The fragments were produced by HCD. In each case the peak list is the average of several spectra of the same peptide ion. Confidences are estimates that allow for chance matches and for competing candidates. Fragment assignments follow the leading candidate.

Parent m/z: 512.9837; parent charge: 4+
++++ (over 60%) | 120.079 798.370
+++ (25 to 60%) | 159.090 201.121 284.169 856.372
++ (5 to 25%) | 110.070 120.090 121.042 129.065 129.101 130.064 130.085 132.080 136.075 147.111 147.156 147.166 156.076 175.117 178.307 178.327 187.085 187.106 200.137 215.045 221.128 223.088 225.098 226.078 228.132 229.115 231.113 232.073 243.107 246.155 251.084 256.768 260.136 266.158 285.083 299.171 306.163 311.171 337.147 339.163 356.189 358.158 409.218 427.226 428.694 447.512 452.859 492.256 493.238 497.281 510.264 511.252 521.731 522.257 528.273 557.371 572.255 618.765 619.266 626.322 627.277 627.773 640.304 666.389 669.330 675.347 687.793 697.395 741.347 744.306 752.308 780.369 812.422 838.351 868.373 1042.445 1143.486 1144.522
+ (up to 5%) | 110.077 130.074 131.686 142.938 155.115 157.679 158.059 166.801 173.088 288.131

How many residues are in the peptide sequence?
17 residues.

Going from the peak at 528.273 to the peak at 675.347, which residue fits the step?
Delta = 147.074; match: phenylalanine (F) (residue mass 147.068).

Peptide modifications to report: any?
None to report.

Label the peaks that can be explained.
[(147.11, "y1"), (284.17, "y2"), (497.28, "y4"), (626.32, "y5"), (741.35, "y6"), (856.37, "y7"), (428.69, "y7^2+"), (1042.45, "y8"), (521.73, "y8^2+"), (1143.49, "y9"), (572.26, "y9^2+"), (687.79, "y11^2+"), (243.11, "b2"), (356.19, "b3"), (427.23, "b4"), (528.27, "b5"), (675.35, "b6"), (129.10, "y1-18"), (130.09, "y1-17"), (266.16, "y2-18"), (838.35, "y7-18"), (627.28, "y10-18^2+"), (627.77, "y10-17^2+"), (752.31, "y12-18^2+"), (225.10, "b2-18"), (226.08, "b2-17"), (339.16, "b3-17"), (409.22, "b4-18"), (510.26, "b5-18"), (511.25, "b5-17"), (173.09, "internal AT"), (200.14, "internal NL-28"), (223.09, "internal FC-28"), (228.13, "internal NL"), (232.07, "internal CQ"), (251.08, "internal FC"), (260.14, "internal TW-28"), (288.13, "internal TW"), (299.17, "internal NLA"), (110.07, "imm(H)"), (120.08, "imm(F)"), (159.09, "imm(W)")]

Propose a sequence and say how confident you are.
1) QNLATFCQTWDDENVHK: 0.99

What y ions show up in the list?
y1, y2, y4, y5, y6, y7, y8, y9 and y11.

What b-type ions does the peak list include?
b2, b3, b4, b5 and b6.

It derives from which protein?
Glutamate decarboxylase alpha (gadA, P69908), residues 58 to 74; it is shared, with other genes numbering 1.